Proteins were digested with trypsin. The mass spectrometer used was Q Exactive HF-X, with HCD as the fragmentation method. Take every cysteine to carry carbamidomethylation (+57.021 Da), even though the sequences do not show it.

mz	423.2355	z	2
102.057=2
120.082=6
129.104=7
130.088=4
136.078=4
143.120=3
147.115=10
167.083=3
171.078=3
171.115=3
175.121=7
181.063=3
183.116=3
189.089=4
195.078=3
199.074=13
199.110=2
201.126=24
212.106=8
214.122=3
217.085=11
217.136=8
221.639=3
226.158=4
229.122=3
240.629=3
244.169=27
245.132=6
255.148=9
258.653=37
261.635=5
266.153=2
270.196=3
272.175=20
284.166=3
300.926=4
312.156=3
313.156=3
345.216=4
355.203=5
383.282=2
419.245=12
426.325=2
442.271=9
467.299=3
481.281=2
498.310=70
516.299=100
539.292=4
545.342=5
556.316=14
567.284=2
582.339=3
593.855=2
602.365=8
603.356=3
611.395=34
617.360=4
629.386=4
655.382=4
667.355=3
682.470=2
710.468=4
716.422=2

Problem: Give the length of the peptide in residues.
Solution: 7 amino acid residues.

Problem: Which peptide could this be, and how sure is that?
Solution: ESIPFPR (99%)

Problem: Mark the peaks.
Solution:
- 516.299: y4
- 258.653: y4^2
- 272.175: y2
- 199.074: b2-H2O
- 419.245: y3
- 217.085: b2
- 255.148: y2-NH3
- 175.121: y1
- 120.082: immonium F
- 189.089: a2
- 629.386: y5
- 312.156: b3-H2O
- 102.057: a1
- 716.422: y6
Probably mixed in: RLIDIVNPTPK [z=3] - y1 147.115, y2 244.169, b2 270.196, y3 345.216, b3 383.282, y4 442.271, b4 498.310, y5 556.316, b5 611.395, y6 655.382, b6 710.468